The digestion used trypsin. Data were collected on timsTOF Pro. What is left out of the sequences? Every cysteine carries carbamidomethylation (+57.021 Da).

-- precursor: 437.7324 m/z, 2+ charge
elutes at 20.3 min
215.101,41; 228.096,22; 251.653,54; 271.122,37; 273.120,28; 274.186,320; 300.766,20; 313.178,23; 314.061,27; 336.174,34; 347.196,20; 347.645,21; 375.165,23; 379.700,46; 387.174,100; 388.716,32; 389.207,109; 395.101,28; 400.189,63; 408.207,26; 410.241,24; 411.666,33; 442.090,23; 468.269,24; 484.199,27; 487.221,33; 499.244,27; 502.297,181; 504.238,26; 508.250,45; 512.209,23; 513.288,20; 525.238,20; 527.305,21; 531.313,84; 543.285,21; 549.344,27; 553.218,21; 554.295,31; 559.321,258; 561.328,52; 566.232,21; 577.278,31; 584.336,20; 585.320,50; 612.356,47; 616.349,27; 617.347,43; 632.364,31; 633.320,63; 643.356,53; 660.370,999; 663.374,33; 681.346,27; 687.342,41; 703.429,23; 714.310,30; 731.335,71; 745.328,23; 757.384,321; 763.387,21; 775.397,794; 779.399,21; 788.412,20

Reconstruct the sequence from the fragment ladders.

The precursor sits at m/z 437.7324 with charge 2+, so the neutral mass is 873.450 Da.

The y ladder begins at 19.018 (water plus a proton) and is read from the C-terminus:
y2 274.186: +255.168 = a gap consistent with R + V
y3 389.207: +115.021 = D
y4 502.297: +113.090 = L/I
y5 559.321: +57.024 = G
y6 660.370: +101.049 = T
y7 775.397: +115.027 = D
Whole peptide (MH+) minus the last y ion: 99.06 = V

Combined: VDTGLD<gap 255.168>. These steps give only the mass of each gap. Mass does not tell L from I, so L stands for either.

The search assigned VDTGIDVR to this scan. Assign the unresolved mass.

VR accounts for the 255.168 gap (calc. 255.170).
Total: 873.456 Da calculated, 873.450 Da from the precursor.

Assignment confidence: very high, 99%
Explained peaks: [(274.186, "y2+"), (389.207, "y3+"), (502.297, "y4+"), (251.653, "y4++"), (559.321, "y5+"), (660.370, "y6+"), (775.397, "y7+"), (215.101, "b2+"), (757.384, "y7-H2O+")]